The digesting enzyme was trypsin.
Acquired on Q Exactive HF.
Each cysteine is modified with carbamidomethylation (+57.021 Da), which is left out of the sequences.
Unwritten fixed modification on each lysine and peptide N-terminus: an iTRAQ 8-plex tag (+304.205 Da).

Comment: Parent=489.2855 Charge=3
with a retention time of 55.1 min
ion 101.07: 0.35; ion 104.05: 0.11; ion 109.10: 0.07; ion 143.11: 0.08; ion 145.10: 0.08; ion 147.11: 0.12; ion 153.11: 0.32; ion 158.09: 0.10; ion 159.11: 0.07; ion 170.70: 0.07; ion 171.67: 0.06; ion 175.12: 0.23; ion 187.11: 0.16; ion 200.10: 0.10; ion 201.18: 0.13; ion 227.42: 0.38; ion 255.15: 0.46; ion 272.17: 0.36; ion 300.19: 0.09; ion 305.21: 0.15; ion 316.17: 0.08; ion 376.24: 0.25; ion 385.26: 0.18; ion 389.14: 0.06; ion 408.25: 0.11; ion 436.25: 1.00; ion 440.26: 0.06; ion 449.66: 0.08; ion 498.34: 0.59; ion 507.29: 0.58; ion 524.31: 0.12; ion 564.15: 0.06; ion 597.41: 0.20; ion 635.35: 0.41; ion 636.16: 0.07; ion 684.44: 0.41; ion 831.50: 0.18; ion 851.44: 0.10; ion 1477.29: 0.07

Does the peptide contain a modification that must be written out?
No modifications to list.

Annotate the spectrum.
101.07 immonium Q, 104.05 immonium M, 158.09 y1-17, 159.11 internal SV-28, 175.12 y1, 187.11 internal SV, 200.10 internal AQ, 255.15 y2-17, 272.17 y2, 300.19 internal SVL, 385.26 y3, 408.25 a1, 436.25 b1, 498.34 y4, 507.29 b2, 597.41 y5, 635.35 b3, 684.44 y6, 831.50 y7, 851.44 b5-18

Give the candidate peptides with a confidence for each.
MAQFSVLLPR
Estimated confidence: 0.99

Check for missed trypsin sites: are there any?
No site was missed.

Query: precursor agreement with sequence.
The error is -5.6 ppm relative to the theoretical m/z of 489.2883.

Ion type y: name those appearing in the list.
y1, y2, y3, y4, y5, y6 and y7.